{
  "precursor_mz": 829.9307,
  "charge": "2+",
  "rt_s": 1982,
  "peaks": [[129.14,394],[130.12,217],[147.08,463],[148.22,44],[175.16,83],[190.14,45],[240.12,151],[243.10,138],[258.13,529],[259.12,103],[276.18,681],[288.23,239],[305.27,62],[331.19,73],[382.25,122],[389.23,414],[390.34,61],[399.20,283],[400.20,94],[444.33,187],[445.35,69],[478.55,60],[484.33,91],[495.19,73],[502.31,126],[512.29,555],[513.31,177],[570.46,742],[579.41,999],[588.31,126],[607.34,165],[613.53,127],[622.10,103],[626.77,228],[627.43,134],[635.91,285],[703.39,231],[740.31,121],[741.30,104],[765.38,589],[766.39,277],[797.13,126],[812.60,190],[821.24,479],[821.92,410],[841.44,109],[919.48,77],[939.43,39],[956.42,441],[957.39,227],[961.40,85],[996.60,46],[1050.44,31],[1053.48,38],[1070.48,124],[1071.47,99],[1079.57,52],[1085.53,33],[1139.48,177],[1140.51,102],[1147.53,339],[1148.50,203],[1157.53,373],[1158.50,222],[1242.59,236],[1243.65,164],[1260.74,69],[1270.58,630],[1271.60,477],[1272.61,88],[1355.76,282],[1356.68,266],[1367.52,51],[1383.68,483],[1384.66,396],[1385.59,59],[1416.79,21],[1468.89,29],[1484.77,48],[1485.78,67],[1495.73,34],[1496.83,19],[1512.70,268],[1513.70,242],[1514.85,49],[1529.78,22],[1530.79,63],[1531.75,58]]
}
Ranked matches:
1. NQRIPMTDNSLIEK [very strong, 99%]
Elemental formula: C69H119N21O24S; Theoretical neutral mass: 1657.8458 Da; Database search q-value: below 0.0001; Taxon: Xenopus laevis; Residues the ladder does not order: N1-Q2
Assigned peaks:
m/z 129.14: y1-H2O
m/z 147.08: y1
m/z 243.10: b2
m/z 258.13: y2-H2O
m/z 276.18: y2
m/z 382.25: b3-NH3
m/z 389.23: y3
m/z 390.34: y3 isotope
m/z 399.20: b3
m/z 400.20: b3 isotope
m/z 484.33: y4-H2O or a4
m/z 495.19: b4-NH3
m/z 502.31: y4
m/z 512.29: b4
m/z 513.31: b4 isotope
m/z 579.41: b10++
m/z 635.91: b11++
m/z 703.39: y6
m/z 740.31: b6
m/z 821.24: precursor-H2O++
m/z 841.44: b7
m/z 919.48: y8
m/z 939.43: b8-NH3
m/z 956.42: b8
m/z 957.39: b8 isotope
m/z 1050.44: y9
m/z 1053.48: b9-NH3
m/z 1070.48: b9
m/z 1071.47: b9 isotope
m/z 1139.48: b10-H2O
m/z 1147.53: y10
m/z 1148.50: y10 isotope
m/z 1157.53: b10
m/z 1158.50: b10 isotope
m/z 1242.59: y11-H2O or a11
m/z 1260.74: y11
m/z 1270.58: b11
m/z 1271.60: b11 isotope
m/z 1383.68: b12
m/z 1384.66: b12 isotope
m/z 1416.79: y12
m/z 1484.77: a13
m/z 1495.73: b13-NH3
m/z 1496.83: b13-NH3 isotope
m/z 1512.70: b13
m/z 1513.70: b13 isotope

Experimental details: Organism(s): Xenopus laevis. Experimental condition: material: egg extract; extract: biotinylated H3.3 N-terminal tail peptide pull-down, streptavidin beads. The sample was digested using trypsin. Instrument and fragmentation method: Orbitrap Fusion, HCD. Fragment masses are of low resolution, good to about 0.5 m/z.